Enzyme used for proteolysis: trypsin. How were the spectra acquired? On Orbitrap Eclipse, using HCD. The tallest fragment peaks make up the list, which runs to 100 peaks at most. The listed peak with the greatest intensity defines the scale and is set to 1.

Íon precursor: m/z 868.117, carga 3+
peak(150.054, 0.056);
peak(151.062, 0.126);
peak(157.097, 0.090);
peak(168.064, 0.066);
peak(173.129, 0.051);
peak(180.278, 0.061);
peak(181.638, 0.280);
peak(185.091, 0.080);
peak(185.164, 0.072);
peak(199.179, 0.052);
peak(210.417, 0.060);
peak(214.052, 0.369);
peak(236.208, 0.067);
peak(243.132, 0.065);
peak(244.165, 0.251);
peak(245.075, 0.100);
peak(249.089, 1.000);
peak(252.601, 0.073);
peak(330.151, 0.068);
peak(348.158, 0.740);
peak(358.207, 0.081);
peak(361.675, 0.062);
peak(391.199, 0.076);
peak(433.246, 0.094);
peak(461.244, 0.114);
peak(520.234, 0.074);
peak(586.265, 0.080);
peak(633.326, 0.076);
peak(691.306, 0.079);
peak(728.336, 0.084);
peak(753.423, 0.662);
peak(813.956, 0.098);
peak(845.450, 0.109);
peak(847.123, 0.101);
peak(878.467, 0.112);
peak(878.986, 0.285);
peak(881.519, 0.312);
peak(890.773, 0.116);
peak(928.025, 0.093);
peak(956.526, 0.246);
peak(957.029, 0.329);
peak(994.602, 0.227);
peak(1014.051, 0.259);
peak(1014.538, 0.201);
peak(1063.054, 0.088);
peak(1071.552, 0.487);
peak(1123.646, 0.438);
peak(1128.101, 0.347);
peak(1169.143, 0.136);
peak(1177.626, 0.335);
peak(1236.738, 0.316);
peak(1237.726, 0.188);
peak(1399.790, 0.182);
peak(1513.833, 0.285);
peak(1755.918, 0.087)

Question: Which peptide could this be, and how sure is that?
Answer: TM[Oxidation]VLDDGVEINYIEIKPANLNPK
Estimated confidence: 99%
Competing matches: none

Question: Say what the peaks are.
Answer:
ion	m/z
b2	249.089
b3	348.158
y7	753.423
y19^2	1071.552
y10	1123.646
y20^2	1128.101
y21^2	1177.626
y17^2 iso1	957.029
y11	1236.738
y8	881.519
y13	1513.833
y18^2	1014.051
y2	244.165
y17^2	956.526
y9	994.602
y12	1399.790
b4	461.244
y14^2	813.956
a4	433.246
y16^2	928.025
internal GV	157.097
y19-NH3^2	1063.054
y3	358.207
b2-CH4SO	185.091
internal INY	391.199
b3-H2O	330.151
internal EI	243.132

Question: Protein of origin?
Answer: Dipeptidyl aminopeptidase A (STE13, P33894), residues 668 to 690.

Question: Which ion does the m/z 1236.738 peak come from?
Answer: m/z 1236.738 = y11; the last 11 residues (IEIKPANLNPK), charge 1+.